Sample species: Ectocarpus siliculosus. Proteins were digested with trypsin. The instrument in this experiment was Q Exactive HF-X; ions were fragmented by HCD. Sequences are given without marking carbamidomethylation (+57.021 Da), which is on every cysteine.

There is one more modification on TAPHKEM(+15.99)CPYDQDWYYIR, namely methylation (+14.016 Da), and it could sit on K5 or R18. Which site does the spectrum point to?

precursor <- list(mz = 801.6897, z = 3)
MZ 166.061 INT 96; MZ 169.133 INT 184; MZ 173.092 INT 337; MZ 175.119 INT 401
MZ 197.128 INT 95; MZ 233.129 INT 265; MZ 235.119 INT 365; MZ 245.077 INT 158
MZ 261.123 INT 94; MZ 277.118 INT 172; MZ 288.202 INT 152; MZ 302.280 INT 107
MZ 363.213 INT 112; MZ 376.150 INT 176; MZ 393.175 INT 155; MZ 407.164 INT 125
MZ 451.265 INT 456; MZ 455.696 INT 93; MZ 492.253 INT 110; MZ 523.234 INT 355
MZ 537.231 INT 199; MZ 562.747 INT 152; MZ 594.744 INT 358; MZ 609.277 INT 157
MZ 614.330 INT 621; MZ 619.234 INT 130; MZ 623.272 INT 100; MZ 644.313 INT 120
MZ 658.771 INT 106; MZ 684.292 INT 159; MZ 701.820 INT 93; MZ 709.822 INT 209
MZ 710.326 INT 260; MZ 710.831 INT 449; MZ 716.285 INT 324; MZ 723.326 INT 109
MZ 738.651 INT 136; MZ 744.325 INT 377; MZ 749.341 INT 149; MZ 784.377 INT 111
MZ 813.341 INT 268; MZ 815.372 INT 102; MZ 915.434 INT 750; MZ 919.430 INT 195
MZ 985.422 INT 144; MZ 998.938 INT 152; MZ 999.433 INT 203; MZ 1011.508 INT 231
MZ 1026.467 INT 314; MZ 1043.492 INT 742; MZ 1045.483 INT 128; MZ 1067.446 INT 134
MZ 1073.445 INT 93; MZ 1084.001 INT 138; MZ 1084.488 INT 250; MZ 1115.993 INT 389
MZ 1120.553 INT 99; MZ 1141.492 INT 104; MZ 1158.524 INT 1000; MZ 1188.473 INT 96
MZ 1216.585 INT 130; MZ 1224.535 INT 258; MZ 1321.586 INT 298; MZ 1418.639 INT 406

Result: site K5, TAPHK(+14.02)EM(+15.99)CPYDQDWYYIR. The ions y6 at 915.434, y7 at 1043.492 and y8 at 1158.524 fit K5 and not R18.

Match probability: 99%
Peaks accounted for: 175.119 y1 | 288.202 y2 | 451.265 y3 | 614.330 y4 | 915.434 y6 | 1043.492 y7 | 1158.524 y8 | 1321.586 y9 | 1418.639 y10 | 709.822 y10(2+) | 998.938 y14(2+) | 1115.993 y16(2+) | 744.325 y16(3+) | 173.092 b2 | 985.422 b8 | 623.272 b10(2+) | 1026.467 y7-NH3 | 1141.492 y8-NH3 | 233.129 internal-PY-CO | 235.119 internal-PH | 261.123 internal-PY | 376.150 internal-PYD | 619.234 internal-PYDQD | 813.341 internal-PHK(+14.02)EM(+15.99)C | 710.326 y10(2+) M+1 | 710.831 y10(2+) M+2 | 999.433 y14(2+) M+1